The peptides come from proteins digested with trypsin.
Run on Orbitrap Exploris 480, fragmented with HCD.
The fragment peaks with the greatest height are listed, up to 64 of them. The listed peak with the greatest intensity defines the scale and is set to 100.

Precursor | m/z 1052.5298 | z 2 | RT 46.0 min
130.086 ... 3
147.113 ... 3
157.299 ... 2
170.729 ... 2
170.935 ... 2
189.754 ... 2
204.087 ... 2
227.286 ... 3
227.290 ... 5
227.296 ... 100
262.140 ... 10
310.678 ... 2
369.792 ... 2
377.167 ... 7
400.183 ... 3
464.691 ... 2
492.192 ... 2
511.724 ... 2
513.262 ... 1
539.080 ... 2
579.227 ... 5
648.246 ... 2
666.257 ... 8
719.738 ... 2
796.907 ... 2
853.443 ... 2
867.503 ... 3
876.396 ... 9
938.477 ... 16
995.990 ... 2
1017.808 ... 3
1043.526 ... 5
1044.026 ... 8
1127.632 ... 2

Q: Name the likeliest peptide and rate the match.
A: {"IDGNLVVRPYTPISSDDDK": 0.99}

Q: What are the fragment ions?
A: y1-NH3 at 130.09, y1 at 147.11, y2 at 262.14, y3 at 377.17, b4 at 400.18, y4 at 492.19, b5 at 513.26, y5 at 579.23, y6-H2O at 648.25, y6 at 666.26, b8 at 867.50, y8 at 876.40, y17(2+) at 938.48, y18(2+) at 995.99, p-H2O(2+) at 1043.53, p-NH3(2+) at 1044.03

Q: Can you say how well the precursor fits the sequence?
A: Referenced to the computed m/z of 1052.5315, the error is -1.6 ppm.

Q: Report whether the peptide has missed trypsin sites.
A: Count: 0.

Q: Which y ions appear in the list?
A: y1, y2, y3, y4, y5, y6, y8, y17 and y18.